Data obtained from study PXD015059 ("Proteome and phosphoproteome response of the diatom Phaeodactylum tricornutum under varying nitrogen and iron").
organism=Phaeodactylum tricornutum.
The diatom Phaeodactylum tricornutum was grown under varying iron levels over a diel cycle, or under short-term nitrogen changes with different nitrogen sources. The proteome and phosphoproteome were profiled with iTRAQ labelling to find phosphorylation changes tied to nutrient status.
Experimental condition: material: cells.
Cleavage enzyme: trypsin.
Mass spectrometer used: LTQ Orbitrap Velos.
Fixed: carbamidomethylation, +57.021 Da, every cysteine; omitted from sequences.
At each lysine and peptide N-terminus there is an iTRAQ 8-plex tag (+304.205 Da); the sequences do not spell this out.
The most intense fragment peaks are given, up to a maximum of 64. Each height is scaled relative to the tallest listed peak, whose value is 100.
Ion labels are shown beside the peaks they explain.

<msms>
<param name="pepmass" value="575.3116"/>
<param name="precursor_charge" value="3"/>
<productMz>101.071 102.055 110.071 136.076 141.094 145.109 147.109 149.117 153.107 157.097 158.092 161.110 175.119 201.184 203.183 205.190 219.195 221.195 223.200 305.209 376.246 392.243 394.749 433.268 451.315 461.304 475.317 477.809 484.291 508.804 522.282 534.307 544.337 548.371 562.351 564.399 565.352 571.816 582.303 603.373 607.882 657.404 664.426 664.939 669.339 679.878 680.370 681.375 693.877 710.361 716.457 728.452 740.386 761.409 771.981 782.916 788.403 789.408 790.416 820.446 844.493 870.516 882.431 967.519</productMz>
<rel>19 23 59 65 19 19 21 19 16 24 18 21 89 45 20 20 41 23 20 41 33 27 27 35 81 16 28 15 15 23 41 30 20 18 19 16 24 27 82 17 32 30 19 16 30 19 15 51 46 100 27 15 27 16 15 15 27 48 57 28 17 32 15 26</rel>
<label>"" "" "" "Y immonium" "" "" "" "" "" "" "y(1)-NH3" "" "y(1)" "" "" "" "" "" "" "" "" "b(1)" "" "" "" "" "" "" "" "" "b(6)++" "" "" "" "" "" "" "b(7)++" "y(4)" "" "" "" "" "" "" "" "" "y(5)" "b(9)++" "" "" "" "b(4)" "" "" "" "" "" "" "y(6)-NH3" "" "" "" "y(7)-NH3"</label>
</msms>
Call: SYNAFRVPFYR (confident)
Modifications: only the fixed ones
Formula: C75[13C]7H118N21[15N]O19
Calculated mass: 1722.9149 Da
Backbone bonds with an ion: 6 of 10
Measured neutral mass: 1722.913 Da
Order not shown by the fragments: Y2-A4, F5-R6, P8-F9